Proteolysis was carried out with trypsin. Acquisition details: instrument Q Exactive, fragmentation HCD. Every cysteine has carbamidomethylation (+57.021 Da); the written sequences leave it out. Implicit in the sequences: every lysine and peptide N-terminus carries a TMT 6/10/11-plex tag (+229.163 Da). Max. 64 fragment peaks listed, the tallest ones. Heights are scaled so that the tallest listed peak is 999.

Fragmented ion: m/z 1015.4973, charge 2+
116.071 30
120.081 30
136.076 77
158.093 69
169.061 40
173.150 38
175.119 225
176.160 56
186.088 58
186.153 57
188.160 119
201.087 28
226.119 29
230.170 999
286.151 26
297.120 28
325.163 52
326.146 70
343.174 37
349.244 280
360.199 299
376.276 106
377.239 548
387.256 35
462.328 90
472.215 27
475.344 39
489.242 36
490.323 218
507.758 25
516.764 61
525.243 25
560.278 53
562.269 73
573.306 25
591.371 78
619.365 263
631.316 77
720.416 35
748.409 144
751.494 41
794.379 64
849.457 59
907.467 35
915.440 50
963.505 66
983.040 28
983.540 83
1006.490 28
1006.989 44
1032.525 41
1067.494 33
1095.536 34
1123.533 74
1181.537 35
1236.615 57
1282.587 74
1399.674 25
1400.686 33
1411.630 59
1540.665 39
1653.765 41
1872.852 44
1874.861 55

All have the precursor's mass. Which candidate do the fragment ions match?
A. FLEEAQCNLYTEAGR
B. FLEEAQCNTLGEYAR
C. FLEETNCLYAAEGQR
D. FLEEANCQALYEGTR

Select C (FLEETNCLYAAEGQR).

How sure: very strong, 99%
Fragment annotation:
| m/z | ion |
|---|---|
| 120.081 | immonium F |
| 136.076 | immonium Y |
| 158.093 | y1-NH3 |
| 175.119 | y1 |
| 186.088 | internal GQ |
| 201.087 | internal AE |
| 230.170 | tag ion |
| 286.151 | y2-NH3 |
| 343.174 | y3-NH3 |
| 349.244 | a1 |
| 360.199 | y3 |
| 377.239 | b1 |
| 462.328 | a2 |
| 472.215 | y4-NH3 |
| 489.242 | y4 |
| 490.323 | b2 |
| 525.243 | y9-H2O++ |
| 560.278 | y5 |
| 591.371 | a3 |
| 619.365 | b3 |
| 631.316 | y6 |
| 720.416 | a4 |
| 748.409 | b4 |
| 794.379 | y7 |
| 849.457 | b5 |
| 907.467 | y8 |
| 963.505 | b6 |
| 1006.490 | prec-H2O++ |
| 1006.989 | prec-NH3++ |
| 1067.494 | y9 |
| 1095.536 | a7 |
| 1123.533 | b7 |
| 1181.537 | y10 |
| 1236.615 | b8 |
| 1282.587 | y11 |
| 1399.674 | b9 |
| 1400.686 | b9 isotope |
| 1411.630 | y12 |
| 1540.665 | y13 |
| 1653.765 | y14 |